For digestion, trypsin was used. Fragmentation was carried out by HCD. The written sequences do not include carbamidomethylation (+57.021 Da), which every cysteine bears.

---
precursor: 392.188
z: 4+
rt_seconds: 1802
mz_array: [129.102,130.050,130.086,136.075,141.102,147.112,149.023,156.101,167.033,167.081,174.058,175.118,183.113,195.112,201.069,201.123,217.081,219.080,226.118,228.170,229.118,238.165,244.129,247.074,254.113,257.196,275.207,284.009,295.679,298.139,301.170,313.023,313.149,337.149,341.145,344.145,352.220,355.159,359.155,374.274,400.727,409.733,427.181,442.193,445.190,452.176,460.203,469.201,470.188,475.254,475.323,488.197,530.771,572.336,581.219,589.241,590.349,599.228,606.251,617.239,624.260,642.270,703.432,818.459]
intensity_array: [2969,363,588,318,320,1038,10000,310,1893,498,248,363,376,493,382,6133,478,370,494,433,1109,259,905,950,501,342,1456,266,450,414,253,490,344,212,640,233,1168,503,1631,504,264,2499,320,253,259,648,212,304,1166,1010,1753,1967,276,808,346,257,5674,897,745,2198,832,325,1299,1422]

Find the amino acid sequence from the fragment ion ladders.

Precursor record: m/z 392.188 | charge 4+ | neutral mass 1564.723 Da.

y fragments, read from the C-terminus, starting with one water and one proton (19.018):
y1 147.112: +128.094 = K
y2 275.207: +128.095 = K
y3 374.274: +99.067 = V
y4 475.323: +101.049 = T
y5 590.349: +115.026 = D
y6 703.432: +113.083 = L/I
y7 818.459: +115.027 = D
MH+ minus the last y ion: 747.27 = a gap (residues unknown)

Series: b; read from: N-terminus; start: a proton (1.007):
b2 244.129: +243.122 = a mass that would fit D + K, or R + S
b3 359.155: +115.026 = D
b4 488.197: +129.042 = E
b5 617.239: +129.042 = E

From b 617.239, y 818.459 and the neutral mass: 131.04 = M

The steps fix [243.122]DEEMDLDTVKK, where a mass stands for residues that they leave open. Leu and Ile weigh the same, so both are written L.

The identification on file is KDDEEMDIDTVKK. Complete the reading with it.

KD weighs 243.122, for the gap of 243.122.
Whole peptide: calculated 1564.729 Da, measured 1564.723.

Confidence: confident
Peak identities:
m/z 147.11: y(1) +K
m/z 275.21: y(2) +K
m/z 374.27: y(3) +V
m/z 475.32: y(4) +T
m/z 238.17: y(4)²⁺
m/z 590.35: y(5) +D
m/z 295.68: y(5)²⁺
m/z 703.43: y(6) +I
m/z 352.22: y(6)²⁺
m/z 818.46: y(7) +D
m/z 409.73: y(7)²⁺
m/z 475.25: y(8)²⁺ +M
m/z 244.13: b(2) +KD
m/z 359.16: b(3) +D
m/z 488.20: b(4) +E
m/z 617.24: b(5) +E
m/z 129.10: y(1)-H2O
m/z 130.09: y(1)-NH3
m/z 257.20: y(2)-H2O
m/z 572.34: y(5)-H2O
m/z 400.73: y(7)-H2O²⁺
m/z 530.77: y(9)-H2O²⁺
m/z 226.12: b(2)-H2O
m/z 341.15: b(3)-H2O
m/z 470.19: b(4)-H2O
m/z 599.23: b(5)-H2O
m/z 460.20: a(4)
m/z 589.24: a(5)
m/z 183.11: int(TV-H2O)
m/z 201.12: int(TV)
m/z 217.08: int(DT)
m/z 219.08: int(MD-CO)
m/z 228.17: int(VK)
m/z 229.12: int(DI)
m/z 247.07: int(MD)
m/z 344.15: int(DID)
m/z 445.19: int(DIDT)